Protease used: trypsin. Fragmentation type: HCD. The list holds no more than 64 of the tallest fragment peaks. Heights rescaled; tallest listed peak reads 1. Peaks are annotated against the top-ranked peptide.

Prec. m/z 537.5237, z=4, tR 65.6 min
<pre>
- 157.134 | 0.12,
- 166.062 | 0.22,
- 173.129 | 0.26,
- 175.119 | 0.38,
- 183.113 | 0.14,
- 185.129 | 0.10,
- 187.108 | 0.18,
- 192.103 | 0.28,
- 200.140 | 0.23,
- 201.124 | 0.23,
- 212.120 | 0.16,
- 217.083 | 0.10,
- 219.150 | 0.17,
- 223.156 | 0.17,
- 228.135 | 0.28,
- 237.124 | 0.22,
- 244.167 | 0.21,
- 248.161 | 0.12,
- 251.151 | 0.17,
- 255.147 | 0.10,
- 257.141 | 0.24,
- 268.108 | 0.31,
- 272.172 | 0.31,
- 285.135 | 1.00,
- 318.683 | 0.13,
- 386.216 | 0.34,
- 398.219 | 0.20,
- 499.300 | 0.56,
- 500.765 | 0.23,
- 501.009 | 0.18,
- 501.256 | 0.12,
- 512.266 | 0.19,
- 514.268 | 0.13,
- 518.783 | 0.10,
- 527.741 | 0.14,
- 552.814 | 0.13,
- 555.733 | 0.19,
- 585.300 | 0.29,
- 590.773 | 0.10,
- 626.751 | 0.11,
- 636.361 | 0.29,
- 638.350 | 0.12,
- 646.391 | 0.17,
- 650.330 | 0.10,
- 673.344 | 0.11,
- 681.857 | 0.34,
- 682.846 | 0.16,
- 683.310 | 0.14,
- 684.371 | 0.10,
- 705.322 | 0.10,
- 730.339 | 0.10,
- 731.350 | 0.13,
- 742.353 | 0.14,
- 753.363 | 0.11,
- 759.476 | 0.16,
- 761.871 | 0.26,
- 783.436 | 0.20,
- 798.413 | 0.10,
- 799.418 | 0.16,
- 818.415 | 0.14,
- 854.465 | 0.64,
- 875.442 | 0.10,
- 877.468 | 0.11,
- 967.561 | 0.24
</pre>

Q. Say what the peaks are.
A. internal IA-28 at 157.13 | y1 at 175.12 | internal IA at 185.13 | internal IN-28 at 200.14 | internal HI-28 at 223.16 | internal IN at 228.14 | internal HI at 251.15 | y2-17 at 255.15 | a2 at 257.14 | y2 at 272.17 | b2 at 285.14 | y5^2 at 318.68 | y3 at 386.22 | b3 at 398.22 | y4 at 499.30 | b4 at 512.27 | y9^2 at 552.81 | b10^2 at 590.77 | y5 at 636.36 | y12-17^2 at 673.34 | y12^2 at 681.86 | y13-17^2 at 753.36 | y13^2 at 761.87 | y6 at 783.44 | y14^2 at 818.42 | y7 at 854.47 | y15^2 at 875.44 | y8 at 967.56

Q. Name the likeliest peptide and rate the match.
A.
- FHINLC[Carbamidomethyl]SGNHIAFHLNPR: 0.99
Looks chimeric with: ERVEAVNMAEGIIHDTETK, 4+, precursor 536.26. Ions: y2 at 248.16 | b5 at 585.30 | b6 at 684.37 | y6 at 730.34 | b7 at 798.41